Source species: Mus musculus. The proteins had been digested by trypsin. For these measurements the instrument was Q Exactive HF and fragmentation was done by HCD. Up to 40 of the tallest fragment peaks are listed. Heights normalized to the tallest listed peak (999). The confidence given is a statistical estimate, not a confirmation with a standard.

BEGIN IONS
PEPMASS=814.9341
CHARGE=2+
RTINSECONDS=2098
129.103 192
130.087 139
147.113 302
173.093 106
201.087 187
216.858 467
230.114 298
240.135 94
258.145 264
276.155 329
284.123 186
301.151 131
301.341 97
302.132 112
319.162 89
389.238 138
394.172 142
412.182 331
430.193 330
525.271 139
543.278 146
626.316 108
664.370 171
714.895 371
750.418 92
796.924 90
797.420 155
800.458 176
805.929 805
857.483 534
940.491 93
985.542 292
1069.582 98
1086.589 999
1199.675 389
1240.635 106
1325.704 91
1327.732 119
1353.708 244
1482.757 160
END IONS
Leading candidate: EATQITQGPRSAIEK
Confidence: confident, 99%
Other candidates: n/a
Monoisotopic mass: 1627.8529 Da | Observed mass: 1627.854 Da | Order not fixed by the main ion series: P9-A12
Fragment assignments: y1-H2O = 129.103 | y1-NH3 = 130.087 | y1 = 147.113 | a2 = 173.093 | b2 = 201.087 | internal TQ = 230.114 | y2-H2O = 258.145 | y2 = 276.155 | b3-H2O = 284.123 | internal ATQ = 301.151 | b3 = 302.132 | y3 = 389.238 | b4-H2O = 412.182 | b4 = 430.193 | b5-H2O = 525.271 | b5 = 543.278 | b6-H2O = 626.316 | y12 2+ = 664.370 | y13 2+ = 714.895 | y14 2+ = 750.418 | y7 = 800.458 | p-H2O 2+ = 805.929 | y8 = 857.483 | y9 = 985.542 | y10 = 1086.589 | y11 = 1199.675 | b12 = 1240.635 | y12 = 1327.732 | b13 = 1353.708 | b14 = 1482.757